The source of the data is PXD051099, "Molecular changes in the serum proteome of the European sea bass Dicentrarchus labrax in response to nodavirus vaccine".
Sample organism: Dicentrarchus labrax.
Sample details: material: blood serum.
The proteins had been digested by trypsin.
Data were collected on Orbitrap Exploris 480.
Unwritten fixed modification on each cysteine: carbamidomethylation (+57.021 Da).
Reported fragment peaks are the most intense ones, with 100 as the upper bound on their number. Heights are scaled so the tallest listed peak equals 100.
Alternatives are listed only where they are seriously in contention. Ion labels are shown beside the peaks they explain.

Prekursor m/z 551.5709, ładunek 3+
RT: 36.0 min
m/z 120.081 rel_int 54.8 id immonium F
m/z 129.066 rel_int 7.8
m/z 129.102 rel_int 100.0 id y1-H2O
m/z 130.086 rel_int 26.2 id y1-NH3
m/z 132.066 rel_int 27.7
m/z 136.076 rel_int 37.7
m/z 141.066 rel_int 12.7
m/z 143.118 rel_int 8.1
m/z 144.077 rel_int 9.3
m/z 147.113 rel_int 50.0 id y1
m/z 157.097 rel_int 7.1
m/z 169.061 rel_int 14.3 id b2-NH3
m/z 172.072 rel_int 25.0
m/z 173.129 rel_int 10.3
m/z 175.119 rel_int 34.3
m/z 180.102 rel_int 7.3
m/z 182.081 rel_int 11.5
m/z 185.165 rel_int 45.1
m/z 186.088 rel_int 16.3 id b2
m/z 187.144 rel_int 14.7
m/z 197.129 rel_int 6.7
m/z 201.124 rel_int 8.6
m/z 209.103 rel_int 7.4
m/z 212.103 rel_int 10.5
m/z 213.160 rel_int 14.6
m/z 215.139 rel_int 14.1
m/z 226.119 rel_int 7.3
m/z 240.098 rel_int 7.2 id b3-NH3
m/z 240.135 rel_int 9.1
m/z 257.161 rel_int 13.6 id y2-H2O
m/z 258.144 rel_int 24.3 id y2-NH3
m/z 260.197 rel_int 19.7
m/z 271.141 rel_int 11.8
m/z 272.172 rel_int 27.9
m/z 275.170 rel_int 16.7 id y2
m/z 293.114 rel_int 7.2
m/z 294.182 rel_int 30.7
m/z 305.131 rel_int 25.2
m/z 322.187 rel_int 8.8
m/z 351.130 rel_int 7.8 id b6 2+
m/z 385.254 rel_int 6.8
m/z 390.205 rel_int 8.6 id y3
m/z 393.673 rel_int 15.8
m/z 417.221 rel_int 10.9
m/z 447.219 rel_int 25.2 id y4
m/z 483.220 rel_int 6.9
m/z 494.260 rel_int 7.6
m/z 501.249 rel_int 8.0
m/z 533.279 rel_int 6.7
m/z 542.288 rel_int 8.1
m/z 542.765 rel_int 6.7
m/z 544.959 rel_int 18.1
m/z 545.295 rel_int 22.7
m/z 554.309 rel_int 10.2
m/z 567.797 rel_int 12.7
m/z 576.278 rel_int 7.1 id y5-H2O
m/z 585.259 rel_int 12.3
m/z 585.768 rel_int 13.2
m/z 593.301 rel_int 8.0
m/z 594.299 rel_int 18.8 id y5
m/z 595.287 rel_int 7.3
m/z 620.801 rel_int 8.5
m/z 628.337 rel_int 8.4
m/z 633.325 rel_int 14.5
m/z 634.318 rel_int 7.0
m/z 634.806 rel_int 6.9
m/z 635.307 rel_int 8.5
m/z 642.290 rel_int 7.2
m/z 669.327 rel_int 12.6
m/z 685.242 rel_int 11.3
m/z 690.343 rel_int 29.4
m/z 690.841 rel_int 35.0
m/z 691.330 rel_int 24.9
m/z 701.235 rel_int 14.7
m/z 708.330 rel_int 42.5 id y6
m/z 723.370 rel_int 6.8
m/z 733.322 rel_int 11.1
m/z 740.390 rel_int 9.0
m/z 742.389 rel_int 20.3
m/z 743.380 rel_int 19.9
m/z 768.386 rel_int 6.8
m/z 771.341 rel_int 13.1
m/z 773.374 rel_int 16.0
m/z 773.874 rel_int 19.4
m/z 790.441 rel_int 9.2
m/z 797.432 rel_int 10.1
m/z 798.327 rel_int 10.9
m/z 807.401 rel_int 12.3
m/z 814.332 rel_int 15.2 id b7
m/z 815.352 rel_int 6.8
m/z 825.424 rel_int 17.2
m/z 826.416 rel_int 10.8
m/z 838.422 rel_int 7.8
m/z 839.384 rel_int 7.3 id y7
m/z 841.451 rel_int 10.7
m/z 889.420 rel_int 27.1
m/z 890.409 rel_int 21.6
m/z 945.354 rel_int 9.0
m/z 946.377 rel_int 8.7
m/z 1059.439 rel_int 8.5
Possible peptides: {"ANAHCM(+15.99)LMNFGDQK": "95%"}
PTMs: oxidation on M6
Formula: C67H105N21O22S3
Theoretical neutral mass: 1651.6905 Da
Explained intensity: 29%
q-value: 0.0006